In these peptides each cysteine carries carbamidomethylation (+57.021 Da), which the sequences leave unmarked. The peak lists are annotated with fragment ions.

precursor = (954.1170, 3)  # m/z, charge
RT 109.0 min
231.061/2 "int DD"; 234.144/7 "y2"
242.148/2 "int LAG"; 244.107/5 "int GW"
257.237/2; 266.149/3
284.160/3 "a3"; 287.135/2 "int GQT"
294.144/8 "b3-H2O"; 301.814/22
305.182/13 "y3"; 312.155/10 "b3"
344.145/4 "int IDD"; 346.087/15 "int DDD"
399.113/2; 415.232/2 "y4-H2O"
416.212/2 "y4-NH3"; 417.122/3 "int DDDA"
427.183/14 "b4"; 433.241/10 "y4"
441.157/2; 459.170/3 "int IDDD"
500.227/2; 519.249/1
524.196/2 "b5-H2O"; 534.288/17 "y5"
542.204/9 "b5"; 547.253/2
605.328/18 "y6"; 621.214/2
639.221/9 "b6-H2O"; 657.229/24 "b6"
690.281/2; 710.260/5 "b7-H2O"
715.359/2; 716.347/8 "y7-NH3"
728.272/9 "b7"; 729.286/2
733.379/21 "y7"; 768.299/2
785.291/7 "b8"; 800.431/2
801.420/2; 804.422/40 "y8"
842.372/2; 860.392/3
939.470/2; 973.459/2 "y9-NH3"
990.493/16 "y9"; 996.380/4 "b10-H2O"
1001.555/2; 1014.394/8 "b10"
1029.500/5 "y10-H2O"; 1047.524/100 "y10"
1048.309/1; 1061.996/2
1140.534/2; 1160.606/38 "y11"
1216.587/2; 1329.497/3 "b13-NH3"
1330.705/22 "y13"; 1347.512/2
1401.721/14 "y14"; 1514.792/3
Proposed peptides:
1. [-17.0265]-QSIDDDAGQTGQM[+15.9949]LAGLLGWAQATQASK: very high
Modifications: cyclisation to pyroglutamate on the N-terminus and oxidation on M13; Theoretical neutral mass: 2859.3345 Da; Explained intensity: 87%; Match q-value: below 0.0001; From protein: Probable electron transfer flavoprotein subunit beta (SMACR_04787, A0A8S9A5B2); Location: 190-217; Species: Sordaria macrospora

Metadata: In terms of species, the sample is from Sordaria macrospora. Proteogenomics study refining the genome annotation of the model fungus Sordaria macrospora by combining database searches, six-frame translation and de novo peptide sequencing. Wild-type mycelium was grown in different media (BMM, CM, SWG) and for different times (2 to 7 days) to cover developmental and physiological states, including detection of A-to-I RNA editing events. Protein cleavage by trypsin.